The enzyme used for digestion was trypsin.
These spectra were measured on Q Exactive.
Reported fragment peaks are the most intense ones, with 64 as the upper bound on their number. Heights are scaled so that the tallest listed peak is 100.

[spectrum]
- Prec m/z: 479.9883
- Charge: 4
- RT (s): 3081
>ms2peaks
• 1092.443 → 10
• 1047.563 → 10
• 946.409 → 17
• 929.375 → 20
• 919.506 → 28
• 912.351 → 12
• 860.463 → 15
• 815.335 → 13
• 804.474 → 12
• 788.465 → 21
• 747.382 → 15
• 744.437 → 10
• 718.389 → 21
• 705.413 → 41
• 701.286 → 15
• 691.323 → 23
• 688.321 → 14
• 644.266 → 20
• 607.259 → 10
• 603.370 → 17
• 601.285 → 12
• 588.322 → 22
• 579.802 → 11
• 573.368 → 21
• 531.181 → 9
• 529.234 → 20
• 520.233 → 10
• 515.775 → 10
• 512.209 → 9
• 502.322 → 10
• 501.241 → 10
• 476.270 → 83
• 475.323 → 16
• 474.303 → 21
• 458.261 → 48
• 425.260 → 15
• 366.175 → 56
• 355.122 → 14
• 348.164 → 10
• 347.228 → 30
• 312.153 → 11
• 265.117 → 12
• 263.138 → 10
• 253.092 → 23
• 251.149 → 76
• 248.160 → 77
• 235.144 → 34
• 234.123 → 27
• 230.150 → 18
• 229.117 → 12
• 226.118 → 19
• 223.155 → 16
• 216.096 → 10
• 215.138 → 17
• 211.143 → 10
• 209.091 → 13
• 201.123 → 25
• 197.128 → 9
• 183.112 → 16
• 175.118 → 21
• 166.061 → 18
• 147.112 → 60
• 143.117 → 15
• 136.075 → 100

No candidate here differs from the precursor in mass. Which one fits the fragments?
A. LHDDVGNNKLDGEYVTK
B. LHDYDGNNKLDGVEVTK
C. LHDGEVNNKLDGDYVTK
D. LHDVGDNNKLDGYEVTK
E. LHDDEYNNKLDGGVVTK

B

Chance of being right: 0.99
Peak annotations: 147.112 -> y1, 248.160 -> y2, 347.228 -> y3, 476.270 -> y4, 747.382 -> y7, 860.463 -> y8, 251.149 -> b2, 366.175 -> b3, 529.234 -> b4, 644.266 -> b5, 701.286 -> b6, 815.335 -> b7, 929.375 -> b8, 230.150 -> y2-18, 458.261 -> y4-18, 348.164 -> b3-18, 912.351 -> b8-17, 520.233 -> b9-18(2+), 223.155 -> a2, 501.241 -> a4, 183.112 -> int. VT-18, 201.123 -> int. VT, 229.117 -> int. LD, 253.092 -> int. HD, 531.181 -> int. HDYD, 136.075 -> imm(Y)